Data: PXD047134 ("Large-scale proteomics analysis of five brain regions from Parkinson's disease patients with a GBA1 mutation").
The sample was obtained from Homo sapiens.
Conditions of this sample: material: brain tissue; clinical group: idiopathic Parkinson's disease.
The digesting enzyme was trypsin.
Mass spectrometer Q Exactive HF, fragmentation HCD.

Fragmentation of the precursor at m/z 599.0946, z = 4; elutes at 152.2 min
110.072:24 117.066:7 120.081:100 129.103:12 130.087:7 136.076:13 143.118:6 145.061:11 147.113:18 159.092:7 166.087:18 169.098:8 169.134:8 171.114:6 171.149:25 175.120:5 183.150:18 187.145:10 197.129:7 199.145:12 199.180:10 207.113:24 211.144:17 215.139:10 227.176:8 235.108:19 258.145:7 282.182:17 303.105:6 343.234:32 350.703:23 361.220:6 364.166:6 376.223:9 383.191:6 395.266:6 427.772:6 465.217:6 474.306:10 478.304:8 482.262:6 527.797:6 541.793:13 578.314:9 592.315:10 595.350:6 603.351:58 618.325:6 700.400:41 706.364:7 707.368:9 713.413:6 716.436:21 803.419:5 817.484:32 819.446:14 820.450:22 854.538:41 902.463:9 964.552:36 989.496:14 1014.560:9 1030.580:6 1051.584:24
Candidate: SGLTPLHLVAQEGHVPVADVLIK
Conf.: 60%
Neutral mass: 2392.349 Da
What each peak is: immonium H = 110.072 | a2 = 117.066 | y1-H2O = 129.103 | y1-NH3 = 130.087 | b2 = 145.061 | y1 = 147.113 | y3^2+ = 187.145 | b3 = 258.145 | y8^2+ = 427.772 | y8 = 854.538
Further peaks fit a co-eluting peptide: VVPALITLSSDPEISVR, charge 3, m/z 599.35; its peaks: y1 = 175.120 | b2 = 199.145 | y3 = 361.220 | y4 = 474.306 | y5 = 603.351 | y6 = 700.400 | y8 = 902.463 | y9 = 989.496